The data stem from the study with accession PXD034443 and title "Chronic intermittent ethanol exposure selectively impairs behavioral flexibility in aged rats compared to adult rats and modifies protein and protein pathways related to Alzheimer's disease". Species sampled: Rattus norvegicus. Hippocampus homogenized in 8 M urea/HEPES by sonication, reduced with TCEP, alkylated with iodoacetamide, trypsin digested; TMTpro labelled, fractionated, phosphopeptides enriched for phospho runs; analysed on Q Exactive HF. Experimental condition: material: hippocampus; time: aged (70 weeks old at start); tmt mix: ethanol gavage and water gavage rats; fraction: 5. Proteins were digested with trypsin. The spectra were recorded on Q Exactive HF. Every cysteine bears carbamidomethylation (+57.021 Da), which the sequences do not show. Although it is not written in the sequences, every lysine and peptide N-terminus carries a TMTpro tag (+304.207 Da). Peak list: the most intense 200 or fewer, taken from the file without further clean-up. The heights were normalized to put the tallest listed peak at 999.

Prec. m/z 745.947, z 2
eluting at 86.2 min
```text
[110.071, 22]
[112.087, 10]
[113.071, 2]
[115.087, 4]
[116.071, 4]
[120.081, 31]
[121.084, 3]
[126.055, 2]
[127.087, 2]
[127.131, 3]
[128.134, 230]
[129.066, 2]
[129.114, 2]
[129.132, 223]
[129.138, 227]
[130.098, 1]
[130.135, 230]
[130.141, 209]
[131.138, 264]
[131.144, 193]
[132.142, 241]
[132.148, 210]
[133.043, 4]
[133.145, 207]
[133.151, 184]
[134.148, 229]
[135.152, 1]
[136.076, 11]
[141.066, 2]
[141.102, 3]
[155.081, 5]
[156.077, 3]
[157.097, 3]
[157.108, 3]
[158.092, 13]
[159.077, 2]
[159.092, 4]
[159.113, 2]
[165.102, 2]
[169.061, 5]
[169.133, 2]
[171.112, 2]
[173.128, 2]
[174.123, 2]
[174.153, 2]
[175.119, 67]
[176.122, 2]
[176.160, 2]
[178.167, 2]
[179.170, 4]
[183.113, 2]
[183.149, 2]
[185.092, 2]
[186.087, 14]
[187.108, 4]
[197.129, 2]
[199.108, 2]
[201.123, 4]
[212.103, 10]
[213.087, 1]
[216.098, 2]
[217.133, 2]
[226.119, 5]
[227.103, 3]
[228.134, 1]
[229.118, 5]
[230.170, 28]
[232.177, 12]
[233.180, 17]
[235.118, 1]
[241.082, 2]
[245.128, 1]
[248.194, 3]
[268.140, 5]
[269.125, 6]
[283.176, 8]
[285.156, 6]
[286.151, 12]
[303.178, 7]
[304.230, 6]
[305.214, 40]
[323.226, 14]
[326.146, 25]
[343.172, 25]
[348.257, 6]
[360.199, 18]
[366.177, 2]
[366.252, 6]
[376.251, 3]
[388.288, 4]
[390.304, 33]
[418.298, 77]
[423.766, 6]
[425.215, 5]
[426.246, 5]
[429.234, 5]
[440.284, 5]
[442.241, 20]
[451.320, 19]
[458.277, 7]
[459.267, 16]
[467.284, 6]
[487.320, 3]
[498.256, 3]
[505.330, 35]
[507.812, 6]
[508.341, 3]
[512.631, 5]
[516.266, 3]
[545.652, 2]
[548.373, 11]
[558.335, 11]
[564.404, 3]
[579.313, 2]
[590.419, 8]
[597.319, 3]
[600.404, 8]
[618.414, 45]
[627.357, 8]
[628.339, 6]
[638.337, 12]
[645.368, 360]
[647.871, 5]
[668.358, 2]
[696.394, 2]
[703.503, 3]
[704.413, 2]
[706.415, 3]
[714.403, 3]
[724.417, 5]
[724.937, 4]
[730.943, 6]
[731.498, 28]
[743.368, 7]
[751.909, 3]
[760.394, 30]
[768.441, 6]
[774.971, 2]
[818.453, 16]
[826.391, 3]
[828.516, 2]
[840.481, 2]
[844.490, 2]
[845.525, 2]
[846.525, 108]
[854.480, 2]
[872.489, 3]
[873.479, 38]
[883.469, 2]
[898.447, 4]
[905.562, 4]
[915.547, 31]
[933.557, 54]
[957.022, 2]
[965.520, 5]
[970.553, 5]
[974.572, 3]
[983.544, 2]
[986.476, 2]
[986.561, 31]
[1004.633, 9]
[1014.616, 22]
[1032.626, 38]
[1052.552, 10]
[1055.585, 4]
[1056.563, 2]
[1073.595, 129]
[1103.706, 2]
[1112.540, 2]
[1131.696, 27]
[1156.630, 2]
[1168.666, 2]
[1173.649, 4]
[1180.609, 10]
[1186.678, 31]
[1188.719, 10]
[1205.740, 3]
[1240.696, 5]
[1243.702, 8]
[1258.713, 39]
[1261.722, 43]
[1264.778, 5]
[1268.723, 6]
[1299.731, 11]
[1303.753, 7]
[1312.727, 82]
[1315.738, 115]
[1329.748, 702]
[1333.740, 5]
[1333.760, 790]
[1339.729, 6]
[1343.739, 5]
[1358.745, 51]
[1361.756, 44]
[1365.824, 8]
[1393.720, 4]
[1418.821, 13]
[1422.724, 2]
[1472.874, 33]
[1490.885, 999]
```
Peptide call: LSLLDSVVGQR
Posterior probability: 0.99
Bond coverage: 10 of 10
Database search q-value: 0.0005
Residues the ladder does not order: none
Explained peaks:
- 112.09: imm(R-NH3)
- 127.13: reporter
- 128.13: reporter
- 129.11: imm(R)
- 129.13: reporter
- 129.14: reporter
- 130.14: reporter
- 130.14: reporter
- 131.14: reporter
- 131.14: reporter
- 132.14: reporter
- 132.15: reporter
- 133.15: reporter
- 133.15: reporter
- 134.15: reporter
- 135.15: reporter
- 157.11: y_1-H2O
- 158.09: y_1-NH3
- 175.12: y_1
- 176.12: y_1 iso1
- 285.16: int(VGQ)
- 286.15: y_2-NH3
- 303.18: y_2
- 305.21: intact tag
- 343.17: y_3-NH3
- 360.20: y_3
- 390.30: a_1
- 418.30: b_1
- 429.23: int(SLLD)
- 442.24: y_4-NH3
- 459.27: y_4
- 487.32: b_2-H2O
- 505.33: b_2
- 558.34: y_5
- 590.42: a_3
- 600.40: b_3-H2O
- 618.41: b_3
- 627.36: y_6-H2O
- 628.34: y_6-NH3
- 645.37: y_6
- 703.50: a_4
- 731.50: b_4
- 743.37: y_7-NH3
- 760.39: y_7
- 828.52: b_5-H2O
- 846.53: b_5
- 873.48: y_8
- 905.56: a_6
- 915.55: b_6-H2O
- 933.56: b_6
- 986.56: y_9
- 1004.63: a_7
- 1014.62: b_7-H2O
- 1032.63: b_7
- 1055.59: y_10-H2O
- 1056.56: y_10-NH3
- 1073.60: y_10
- 1103.71: a_8
- 1131.70: b_8
- 1188.72: b_9
- 1490.89: precursor